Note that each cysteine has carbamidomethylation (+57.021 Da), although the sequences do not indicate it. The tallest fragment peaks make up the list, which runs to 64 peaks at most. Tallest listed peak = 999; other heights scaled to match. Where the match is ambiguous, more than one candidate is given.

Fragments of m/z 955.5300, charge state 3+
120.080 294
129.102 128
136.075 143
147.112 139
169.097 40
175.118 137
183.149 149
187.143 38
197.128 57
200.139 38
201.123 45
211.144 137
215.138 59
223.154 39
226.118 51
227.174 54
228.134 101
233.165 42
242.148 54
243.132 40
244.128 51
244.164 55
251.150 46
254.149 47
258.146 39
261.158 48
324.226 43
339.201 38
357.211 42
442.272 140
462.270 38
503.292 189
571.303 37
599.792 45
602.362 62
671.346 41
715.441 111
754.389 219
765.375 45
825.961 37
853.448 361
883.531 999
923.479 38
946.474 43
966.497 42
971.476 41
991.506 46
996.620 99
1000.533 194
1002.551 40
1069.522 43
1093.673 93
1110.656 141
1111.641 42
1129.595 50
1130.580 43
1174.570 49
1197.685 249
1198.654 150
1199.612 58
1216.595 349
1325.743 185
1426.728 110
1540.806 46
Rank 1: HLFENLVFSEPLLQSNLPALVSQIR
Match confidence: 90%
Not ruled out: none
Chemical formula: C132H210N34O37
Theoretical neutral mass: 2863.5596 Da
Source protein: Protein FAM193A (FAM193A, P78312)
Protein's organism: Homo sapiens
Observed mass: 2863.568 Da
Order not shown by the fragments: H1-L2, F3-L6, S9-E10, P11-L12, P18-A19, S22-I24
Fragment assignments: 175.118 -> y_1 | 503.292 -> y_4 | 602.362 -> y_5 | 715.441 -> y_6 | 883.531 -> y_8 | 442.272 -> y_8^2+ | 996.620 -> y_9 | 1110.656 -> y_10 | 1197.685 -> y_11 | 1325.743 -> y_12 | 251.150 -> b_2 | 754.389 -> b_6 | 853.448 -> b_7 | 1000.533 -> b_8 | 1216.595 -> b_10 | 1426.728 -> b_12 | 991.506 -> b_17^2+ | 599.792 -> b_10-18^2+ | 223.154 -> a_2 | 169.097 -> PA internal | 183.149 -> PL-28 internal | 200.139 -> NL-28 internal | 211.144 -> PL internal | 227.174 -> LL internal | 228.134 -> NL internal | 233.165 -> LF-28 internal | 242.148 -> LQ internal | 261.158 -> LF internal | 324.226 -> PLL internal | 120.080 -> imm(F)

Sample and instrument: The sample under study is from Homo sapiens. Conditions of this sample: run type: fraction series; strain: HEK293; material: cells; dose: 1 mg peptide; fraction: 02. Proteins were digested with trypsin. The peptide ions were fragmented by HCD.